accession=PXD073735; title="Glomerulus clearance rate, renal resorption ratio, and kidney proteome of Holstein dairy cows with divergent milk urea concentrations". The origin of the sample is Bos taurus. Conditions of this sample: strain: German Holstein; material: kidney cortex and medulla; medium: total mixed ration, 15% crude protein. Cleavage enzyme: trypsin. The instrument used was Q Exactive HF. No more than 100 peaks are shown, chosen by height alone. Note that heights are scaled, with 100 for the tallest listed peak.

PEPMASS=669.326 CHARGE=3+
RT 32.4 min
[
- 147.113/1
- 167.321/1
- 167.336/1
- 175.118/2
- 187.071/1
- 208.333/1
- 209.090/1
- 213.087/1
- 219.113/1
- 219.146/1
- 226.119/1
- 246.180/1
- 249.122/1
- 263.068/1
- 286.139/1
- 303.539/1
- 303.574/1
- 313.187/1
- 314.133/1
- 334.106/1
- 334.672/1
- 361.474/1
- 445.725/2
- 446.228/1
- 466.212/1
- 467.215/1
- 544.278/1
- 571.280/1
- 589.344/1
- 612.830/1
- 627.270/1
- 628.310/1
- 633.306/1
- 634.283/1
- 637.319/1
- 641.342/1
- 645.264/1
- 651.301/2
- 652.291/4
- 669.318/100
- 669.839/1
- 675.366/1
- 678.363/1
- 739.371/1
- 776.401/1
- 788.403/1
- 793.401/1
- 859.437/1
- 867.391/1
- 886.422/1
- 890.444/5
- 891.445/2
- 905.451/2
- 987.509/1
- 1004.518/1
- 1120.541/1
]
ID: NKQEAPAFTEPDTTTEVK, probability 99%
Elemental formula: C86H136N22O33 | Intensity explained: 14% | Bonds covered: 10 of 17 | Protein: Activating signal cointegrator 1 (TRIP4, Q2KIC4) | Residues: 108-125 | Protein's organism: Bos taurus | Observed mass: 2004.956 Da
Peak assignments: 147.11: y1 +K, 246.18: y2 +V, 678.36: y6, 793.40: y7 +D, 890.44: y8 +P, 445.73: y8 2+, 1120.54: y10 +TE, 571.28: b5, 286.14: b5 2+, 334.67: b6 2+ +P, 739.37: b7 +A, 886.42: b8 +F, 987.51: b9 +T, 226.12: b2-NH3, 651.30: b6-NH3, 314.13: PDT internal, 446.23: y8 2+ iso1, 891.45: y8 iso1